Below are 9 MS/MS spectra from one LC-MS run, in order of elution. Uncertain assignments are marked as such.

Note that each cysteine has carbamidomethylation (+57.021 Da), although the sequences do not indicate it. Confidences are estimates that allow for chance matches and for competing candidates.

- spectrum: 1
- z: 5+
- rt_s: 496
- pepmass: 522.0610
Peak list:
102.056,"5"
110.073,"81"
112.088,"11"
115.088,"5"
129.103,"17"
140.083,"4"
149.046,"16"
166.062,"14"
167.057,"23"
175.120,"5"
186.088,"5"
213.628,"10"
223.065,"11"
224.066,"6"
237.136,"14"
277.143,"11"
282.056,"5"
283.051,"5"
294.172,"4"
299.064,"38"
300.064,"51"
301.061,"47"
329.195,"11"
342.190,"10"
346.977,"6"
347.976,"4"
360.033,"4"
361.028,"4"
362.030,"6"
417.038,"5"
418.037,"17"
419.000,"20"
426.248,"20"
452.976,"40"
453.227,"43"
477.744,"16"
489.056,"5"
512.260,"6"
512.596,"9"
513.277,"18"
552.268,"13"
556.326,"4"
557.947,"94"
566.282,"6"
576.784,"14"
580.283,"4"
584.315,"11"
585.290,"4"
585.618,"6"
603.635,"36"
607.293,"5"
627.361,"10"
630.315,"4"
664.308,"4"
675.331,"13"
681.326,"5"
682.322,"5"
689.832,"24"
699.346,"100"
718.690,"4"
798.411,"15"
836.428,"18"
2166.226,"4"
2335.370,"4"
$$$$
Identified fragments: 175.120 [y1 +R]; 329.195 [y3 +GP]; 426.248 [y4 +P]; 213.628 [y4++]; 513.277 [y5 +S]; 836.428 [y8 +PPE]; 576.784 [y10++ +CR]; 689.832 [y12++ +PE]; 512.260 [y13+++ +R]; 557.947 [y14+++ +H]; 603.635 [y15+++ +H]; 186.088 [b2 +GQ]; 342.190 [b3 +R]; 584.315 [b5 +LE]; 699.346 [b6 +D]; 798.411 [b7 +V]; 681.326 [b6-H2O]; 682.322 [b6-NH3]; 556.326 [a5]; 237.136 [int(VH)]; 102.056 [imm E]; 110.073 [imm H]; 112.088 [imm R-NH3]; 512.596 [y13+++ 13C]
ID: GQRLEDVHHRPECRPPESPGPR
Probability correct: 0.99
Other contenders: none

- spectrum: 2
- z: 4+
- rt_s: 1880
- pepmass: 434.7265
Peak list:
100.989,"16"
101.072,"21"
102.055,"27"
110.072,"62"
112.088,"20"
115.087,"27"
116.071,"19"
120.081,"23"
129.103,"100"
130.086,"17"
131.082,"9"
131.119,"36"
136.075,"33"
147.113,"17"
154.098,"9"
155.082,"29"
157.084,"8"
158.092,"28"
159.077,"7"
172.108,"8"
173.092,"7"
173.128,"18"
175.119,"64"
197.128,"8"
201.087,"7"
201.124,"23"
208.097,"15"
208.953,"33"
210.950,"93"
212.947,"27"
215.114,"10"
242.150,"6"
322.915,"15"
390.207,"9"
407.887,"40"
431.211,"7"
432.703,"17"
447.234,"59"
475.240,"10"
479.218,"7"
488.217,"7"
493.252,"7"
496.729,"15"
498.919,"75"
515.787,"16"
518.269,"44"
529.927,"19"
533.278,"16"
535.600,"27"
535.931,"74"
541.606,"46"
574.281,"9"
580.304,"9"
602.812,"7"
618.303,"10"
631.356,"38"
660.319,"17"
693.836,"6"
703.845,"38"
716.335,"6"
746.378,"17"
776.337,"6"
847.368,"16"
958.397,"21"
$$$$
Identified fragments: 175.119 [y1 +R]; 390.207 [y4 +GTG]; 447.234 [y5 +G]; 518.269 [y6 +A]; 631.356 [y7 +L]; 746.378 [y8 +D]; 533.278 [y10++ +YR]; 407.887 [y11+++ +R]; 475.240 [y13+++ +SD]; 498.919 [y14+++ +A]; 541.606 [y15+++ +Q]; 242.150 [b2 +LQ]; 158.092 [y1-NH3]; 215.114 [y2-NH3]; 602.812 [y11-NH3++]; 703.845 [y13-NH3++]; 101.072 [imm Q]; 112.088 [imm R-NH3]; 136.075 [imm Y]
ID: LQASDRYRDLAGGTGR
Probability correct: 0.99
Other contenders: none

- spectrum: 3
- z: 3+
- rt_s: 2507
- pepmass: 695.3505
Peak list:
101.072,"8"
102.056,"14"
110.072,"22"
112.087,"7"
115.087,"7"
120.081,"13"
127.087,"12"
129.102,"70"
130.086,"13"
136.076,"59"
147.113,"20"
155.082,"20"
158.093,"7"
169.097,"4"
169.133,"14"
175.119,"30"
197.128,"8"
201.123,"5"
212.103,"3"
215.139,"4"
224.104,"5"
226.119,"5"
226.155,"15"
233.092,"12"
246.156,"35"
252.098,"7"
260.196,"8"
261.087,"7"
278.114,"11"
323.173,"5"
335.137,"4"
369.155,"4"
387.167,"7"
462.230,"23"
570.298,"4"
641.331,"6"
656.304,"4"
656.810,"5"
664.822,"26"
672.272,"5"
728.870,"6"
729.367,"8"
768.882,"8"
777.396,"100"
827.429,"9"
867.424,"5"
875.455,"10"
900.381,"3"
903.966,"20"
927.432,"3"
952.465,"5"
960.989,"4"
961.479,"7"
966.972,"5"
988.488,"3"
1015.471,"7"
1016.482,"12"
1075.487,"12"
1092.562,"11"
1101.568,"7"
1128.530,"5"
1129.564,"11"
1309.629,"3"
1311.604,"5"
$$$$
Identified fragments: 175.119 [y1 +R]; 246.156 [y2 +A]; 462.230 [y4 +SE]; 1075.487 [y10]; 664.822 [y12++ +PR]; 728.870 [y13++ +K]; 777.396 [y14++ +P]; 875.455 [y16++ +PV]; 903.966 [y17++ +G]; 960.989 [y18++ +N]; 278.114 [b2 +YN]; 335.137 [b3 +G]; 158.093 [y1-NH3]; 1311.604 [y12-NH3]; 656.304 [y12-NH3++]; 768.882 [y14-NH3++]; 261.087 [b2-NH3]; 127.087 [int(GP-CO)]; 155.082 [int(GP)]; 169.133 [int(PV-CO)]; 197.128 [int(PV)]; 226.119 [int(PGA)]; 226.155 [int(PK)]; 102.056 [imm E]; 112.087 [imm R-NH3]; 136.076 [imm Y]; 656.810 [y12-NH3++ 13C]; 729.367 [y13++ 13C]
ID: YNGPVPKPRPGACIDSEAR
Probability correct: 0.99
Other contenders: none

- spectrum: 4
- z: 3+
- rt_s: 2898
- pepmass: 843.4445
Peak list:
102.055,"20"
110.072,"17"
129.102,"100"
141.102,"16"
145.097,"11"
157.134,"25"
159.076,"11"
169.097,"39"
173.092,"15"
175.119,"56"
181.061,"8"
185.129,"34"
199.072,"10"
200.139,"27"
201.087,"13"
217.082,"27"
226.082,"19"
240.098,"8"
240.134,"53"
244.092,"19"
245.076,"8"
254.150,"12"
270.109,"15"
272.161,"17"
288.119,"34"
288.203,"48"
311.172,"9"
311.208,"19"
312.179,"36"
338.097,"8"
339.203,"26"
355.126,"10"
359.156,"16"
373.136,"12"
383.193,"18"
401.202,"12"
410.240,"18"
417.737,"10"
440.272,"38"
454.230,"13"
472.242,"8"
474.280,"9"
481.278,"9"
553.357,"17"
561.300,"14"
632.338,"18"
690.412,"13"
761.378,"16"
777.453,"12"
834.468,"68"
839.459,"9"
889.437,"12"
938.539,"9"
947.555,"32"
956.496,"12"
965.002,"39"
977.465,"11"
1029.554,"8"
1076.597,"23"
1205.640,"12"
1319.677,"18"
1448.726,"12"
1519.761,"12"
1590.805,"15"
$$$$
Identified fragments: 175.119 [y1 +R]; 312.179 [y2 +H]; 440.272 [y3 +K]; 553.357 [y4 +I]; 690.412 [y5 +H]; 777.453 [y6 +S]; 834.468 [y7 +G]; 417.737 [y7++]; 947.555 [y8 +I]; 474.280 [y8++]; 1076.597 [y9 +E]; 1205.640 [y10 +E]; 1319.677 [y11 +N]; 1448.726 [y12 +E]; 1519.761 [y13 +A]; 1590.805 [y14 +A]; 965.002 [y18++]; 185.129 [b2 +LA]; 272.161 [b3 +S]; 401.202 [b4 +E]; 472.242 [b5 +A]; 839.459 [b9]; 938.539 [b10 +V]; 956.496 [y18-NH3++]; 254.150 [b3-H2O]; 383.193 [b4-H2O]; 454.230 [b5-H2O]; 157.134 [a2]; 141.102 [int(PA-CO)]; 159.076 [int(AS)]; 169.097 [int(PA)]; 173.092 [int(EA-CO)]; 199.072 [int(SE-H2O)]; 200.139 [int(AK)]; 201.087 [int(EA)]; 217.082 [int(SE)]; 226.082 [int(EN-H2O)]; 240.134 [int(PAA)]; 244.092 [int(EN)]; 270.109 [int(ASE-H2O)]; 288.119 [int(ASE)]; 339.203 [int(PAAV)]; 355.126 [int(ENE-H2O)]; 359.156 [int(ASEA)]; 373.136 [int(ENE)]; 410.240 [int(PAAVA)]; 481.278 [int(PAAVAA)]; 102.055 [imm E]; 110.072 [imm H]
ID: LASEAKPAAVAAENEEIGSHIKHR
Probability correct: 0.99
Other contenders: none

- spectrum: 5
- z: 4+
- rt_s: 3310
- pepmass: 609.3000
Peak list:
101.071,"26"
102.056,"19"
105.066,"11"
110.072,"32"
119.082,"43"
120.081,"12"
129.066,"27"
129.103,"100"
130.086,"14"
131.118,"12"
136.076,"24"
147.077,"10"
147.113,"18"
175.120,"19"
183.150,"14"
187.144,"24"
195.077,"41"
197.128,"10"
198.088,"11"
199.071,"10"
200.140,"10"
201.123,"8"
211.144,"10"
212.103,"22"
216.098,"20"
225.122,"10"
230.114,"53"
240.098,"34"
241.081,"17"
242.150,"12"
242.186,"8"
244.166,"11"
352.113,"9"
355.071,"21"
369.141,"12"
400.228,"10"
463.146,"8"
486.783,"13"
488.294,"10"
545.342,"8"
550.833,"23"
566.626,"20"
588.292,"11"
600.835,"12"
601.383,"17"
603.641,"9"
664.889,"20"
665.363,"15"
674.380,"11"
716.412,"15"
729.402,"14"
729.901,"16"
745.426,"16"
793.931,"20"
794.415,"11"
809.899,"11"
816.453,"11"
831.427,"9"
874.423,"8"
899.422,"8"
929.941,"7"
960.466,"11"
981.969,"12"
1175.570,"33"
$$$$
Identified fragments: 147.113 [y1 +K]; 488.294 [y4 +NRA]; 601.383 [y5 +L]; 716.412 [y6 +D]; 831.427 [y7 +D]; 960.466 [y8 +E]; 1175.570 [y10 +SQ]; 588.292 [y10++]; 809.899 [y14++]; 874.423 [y15++ +E]; 981.969 [y17++ +SQ]; 230.114 [b2 +TQ]; 129.103 [y1-H2O]; 130.086 [y1-NH3]; 200.140 [y2-H2O]; 201.123 [y2-NH3]; 929.941 [y16-NH3++]; 212.103 [b2-H2O]; 101.071 [imm Q]; 102.056 [imm E]
ID: TQIQSQESDLKSQEDDLNRAK at M+1
Probability correct: 0.70
Other contenders: TQIQ[Deamidated]SQESDLKSQEDDLNRAK (0.20); another sequence or form (0.10)

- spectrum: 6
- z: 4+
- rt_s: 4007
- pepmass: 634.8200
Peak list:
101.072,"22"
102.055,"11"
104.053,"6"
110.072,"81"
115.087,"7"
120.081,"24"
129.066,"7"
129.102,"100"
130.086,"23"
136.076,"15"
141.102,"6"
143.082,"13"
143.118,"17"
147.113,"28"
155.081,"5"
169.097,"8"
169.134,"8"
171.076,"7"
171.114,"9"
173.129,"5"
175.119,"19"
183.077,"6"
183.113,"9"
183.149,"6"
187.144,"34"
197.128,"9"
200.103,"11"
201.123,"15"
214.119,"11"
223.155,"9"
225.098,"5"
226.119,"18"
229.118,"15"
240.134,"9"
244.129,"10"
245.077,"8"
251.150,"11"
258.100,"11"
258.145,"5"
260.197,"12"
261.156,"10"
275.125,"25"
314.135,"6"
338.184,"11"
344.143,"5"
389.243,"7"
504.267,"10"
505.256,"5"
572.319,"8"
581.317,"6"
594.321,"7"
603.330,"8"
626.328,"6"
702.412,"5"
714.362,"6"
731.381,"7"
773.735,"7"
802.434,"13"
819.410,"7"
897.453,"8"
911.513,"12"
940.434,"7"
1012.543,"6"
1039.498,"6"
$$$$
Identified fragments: 147.113 [y1 +K]; 260.197 [y2 +L]; 389.243 [y3 +E]; 504.267 [y4 +D]; 603.330 [y5 +V]; 731.381 [y6 +Q]; 802.434 [y7 +A]; 275.125 [b2 +HH]; 129.102 [y1-H2O]; 130.086 [y1-NH3]; 714.362 [y6-NH3]; 344.143 [b3-H2O]; 101.072 [imm Q]; 102.055 [imm E]; 104.053 [imm M]; 110.072 [imm H]
ID: HHSENKGLDKVMETQAQVDELK
Probability correct: 0.90
Other contenders: none

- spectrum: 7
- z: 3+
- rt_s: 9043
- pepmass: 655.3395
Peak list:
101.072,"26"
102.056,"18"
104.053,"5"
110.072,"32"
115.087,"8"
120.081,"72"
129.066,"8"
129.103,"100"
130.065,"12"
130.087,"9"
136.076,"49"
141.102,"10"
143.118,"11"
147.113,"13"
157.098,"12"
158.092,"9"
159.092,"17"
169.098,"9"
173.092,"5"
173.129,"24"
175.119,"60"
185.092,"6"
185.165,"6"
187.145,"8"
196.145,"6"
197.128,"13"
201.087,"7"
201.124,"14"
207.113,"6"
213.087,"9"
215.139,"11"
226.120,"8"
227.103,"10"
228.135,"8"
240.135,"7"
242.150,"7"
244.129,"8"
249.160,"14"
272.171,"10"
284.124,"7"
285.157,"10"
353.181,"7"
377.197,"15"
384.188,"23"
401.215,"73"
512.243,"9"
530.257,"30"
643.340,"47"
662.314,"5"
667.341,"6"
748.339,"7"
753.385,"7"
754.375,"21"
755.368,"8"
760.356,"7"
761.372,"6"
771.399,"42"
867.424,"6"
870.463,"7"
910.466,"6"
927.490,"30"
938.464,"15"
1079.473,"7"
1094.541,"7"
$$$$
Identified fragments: 175.119 [y1 +R]; 401.215 [y3 +PE]; 530.257 [y4 +E]; 643.340 [y5 +L]; 771.399 [y6 +Q]; 870.463 [y7 +V]; 927.490 [y8 +G]; 667.341 [b5]; 867.424 [b7 +AE]; 938.464 [b8 +A]; 1094.541 [b10 +VG]; 158.092 [y1-NH3]; 384.188 [y3-NH3]; 512.243 [y4-H2O]; 753.385 [y6-H2O]; 754.375 [y6-NH3]; 377.197 [y6-H2O++]; 910.466 [y8-NH3]; 249.160 [a2]; 129.103 [int(VG-CO)]; 157.098 [int(VG)]; 173.092 [int(AE-CO)]; 201.087 [int(AE)]; 227.103 [int(EP)]; 228.135 [int(VQ)]; 242.150 [int(QL)]; 244.129 [int(DK)]; 285.157 [int(GVQ)]; 101.072 [imm Q]; 102.056 [imm E]; 120.081 [imm F]; 136.076 [imm Y]
ID: LYDKFAEAVGVQLEPER
Probability correct: 0.99
Other contenders: none

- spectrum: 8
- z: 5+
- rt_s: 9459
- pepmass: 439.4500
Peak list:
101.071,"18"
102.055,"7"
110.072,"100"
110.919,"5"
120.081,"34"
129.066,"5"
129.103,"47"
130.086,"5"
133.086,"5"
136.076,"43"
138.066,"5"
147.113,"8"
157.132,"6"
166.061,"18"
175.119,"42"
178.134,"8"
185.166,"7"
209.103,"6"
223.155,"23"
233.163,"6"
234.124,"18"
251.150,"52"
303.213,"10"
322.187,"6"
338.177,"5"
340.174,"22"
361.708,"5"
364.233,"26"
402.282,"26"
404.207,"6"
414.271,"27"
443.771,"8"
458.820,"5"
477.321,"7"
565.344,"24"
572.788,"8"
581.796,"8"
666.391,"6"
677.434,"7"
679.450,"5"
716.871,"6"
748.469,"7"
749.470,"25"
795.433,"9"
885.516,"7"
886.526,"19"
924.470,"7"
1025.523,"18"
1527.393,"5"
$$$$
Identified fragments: 175.119 [y1 +R]; 303.213 [y2 +K]; 402.282 [y3 +V]; 565.344 [y4 +Y]; 666.391 [y5 +T]; 795.433 [y6 +E]; 924.470 [y7 +E]; 1025.523 [y8 +T]; 581.796 [y9++ +H]; 364.233 [b3 +LLH]; 477.321 [b4 +I]; 572.788 [y9-H2O++]; 223.155 [int(LH-CO)]; 251.150 [int(LH)]; 322.187 [int(HIA)]; 101.071 [imm Q]; 102.055 [imm E]; 110.072 [imm H]; 136.076 [imm Y]
ID: LLHIAQELLHTEETYVKR
Probability correct: 0.80
Other contenders: LHLIAQELLHTEETYVKR (0.10)

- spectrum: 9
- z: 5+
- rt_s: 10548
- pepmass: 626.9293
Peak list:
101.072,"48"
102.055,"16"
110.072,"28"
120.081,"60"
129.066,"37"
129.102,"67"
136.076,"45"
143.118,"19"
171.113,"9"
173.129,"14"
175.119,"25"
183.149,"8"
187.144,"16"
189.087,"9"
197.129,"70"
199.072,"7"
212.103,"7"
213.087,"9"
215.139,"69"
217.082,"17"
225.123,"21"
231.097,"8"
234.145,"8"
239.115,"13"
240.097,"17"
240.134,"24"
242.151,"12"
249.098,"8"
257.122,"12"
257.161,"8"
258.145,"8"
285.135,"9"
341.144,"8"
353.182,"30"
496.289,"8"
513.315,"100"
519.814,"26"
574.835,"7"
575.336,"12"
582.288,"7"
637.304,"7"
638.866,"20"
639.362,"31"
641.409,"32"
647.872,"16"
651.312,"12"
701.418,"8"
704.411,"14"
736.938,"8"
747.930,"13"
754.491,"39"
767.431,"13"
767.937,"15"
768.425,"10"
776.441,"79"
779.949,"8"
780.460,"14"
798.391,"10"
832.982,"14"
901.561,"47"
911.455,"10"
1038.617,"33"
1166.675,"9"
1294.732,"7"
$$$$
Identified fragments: 175.119 [y1 +R]; 513.315 [y4 +PLQ]; 257.161 [y4++]; 641.409 [y5 +K]; 754.491 [y6 +L]; 901.561 [y7 +F]; 1038.617 [y8 +H]; 519.814 [y8++]; 1166.675 [y9 +Q]; 1294.732 [y10 +Q]; 647.872 [y10++]; 704.411 [y11++ +I]; 747.930 [y12++ +S]; 776.441 [y13++ +G]; 832.982 [y14++ +L]; 496.289 [y4-NH3]; 575.336 [y9-NH3++]; 639.362 [y10-NH3++]; 767.431 [y13-H2O++]; 225.123 [b2-H2O]; 353.182 [b3-H2O]; 582.288 [b5-H2O]; 102.055 [a1]; 215.139 [a2]; 143.118 [int(LG-CO)]; 171.113 [int(LG)]; 189.087 [int(TD-CO)]; 199.072 [int(TD-H2O)]; 213.087 [int(TE-H2O)]; 217.082 [int(TD)]; 231.097 [int(TE)]; 240.134 [int(EK-H2O)]; 242.151 [int(IQ)]; 257.122 [int(QQ)]; 258.145 [int(EK)]; 285.135 [int(HF)]; 101.072 [imm Q]; 110.072 [imm H]; 120.081 [imm F]; 136.076 [imm Y]; 767.937 [y13-H2O++ 13C]
ID: EIQQTEEKYTDTLGSIQQHFLKPLQR
Probability correct: 0.90
Other contenders: none

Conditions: Sample source (organism): Homo sapiens. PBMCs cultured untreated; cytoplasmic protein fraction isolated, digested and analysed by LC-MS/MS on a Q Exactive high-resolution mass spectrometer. Conditions of this sample: material: peripheral blood mononuclear cells; treatment: untreated control; extract: cytoplasmic proteins; method: LC-MS/MS, Q Exactive. Proteins were subjected to digestion with trypsin. Fragmentation = HCD.